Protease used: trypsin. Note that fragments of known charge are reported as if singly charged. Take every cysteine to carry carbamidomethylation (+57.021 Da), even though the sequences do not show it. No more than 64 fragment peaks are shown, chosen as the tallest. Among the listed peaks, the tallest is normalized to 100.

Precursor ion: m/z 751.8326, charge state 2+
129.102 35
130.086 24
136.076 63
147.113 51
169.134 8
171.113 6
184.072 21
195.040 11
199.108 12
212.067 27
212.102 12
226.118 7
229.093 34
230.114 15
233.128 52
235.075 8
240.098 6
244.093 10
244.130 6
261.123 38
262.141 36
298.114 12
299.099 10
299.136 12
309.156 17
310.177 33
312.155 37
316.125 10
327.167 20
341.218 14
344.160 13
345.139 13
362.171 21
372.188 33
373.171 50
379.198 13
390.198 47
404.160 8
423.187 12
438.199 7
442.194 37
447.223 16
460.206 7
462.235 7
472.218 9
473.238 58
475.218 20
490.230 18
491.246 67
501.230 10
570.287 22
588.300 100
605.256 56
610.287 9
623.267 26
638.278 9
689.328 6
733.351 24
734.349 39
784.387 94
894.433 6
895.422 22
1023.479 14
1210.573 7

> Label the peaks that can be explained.
y1-H2O+ (129.102), y1-NH3+ (130.086), Y immonium (136.076), y1+ (147.113), b2-NH3+ (212.067), b2+ (229.093), b3-H2O+ (298.114), b3-NH3+ (299.099), y2+ (310.177), int. PVD (312.155), b3+ (316.125), int. M[Oxidation]QQ (404.160), y3+ (473.238), int. PVDY (475.218), int. PVDYY (638.278), y6+ (784.387), y7-H2O+ (894.433), y7-NH3+ (895.422), y8-NH3+ (1023.479), y10-CH4SO+ (1210.573)

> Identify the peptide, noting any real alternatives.
1. NNSM[Oxidation]QQPVDYYK: firm

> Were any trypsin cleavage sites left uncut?
No site was missed.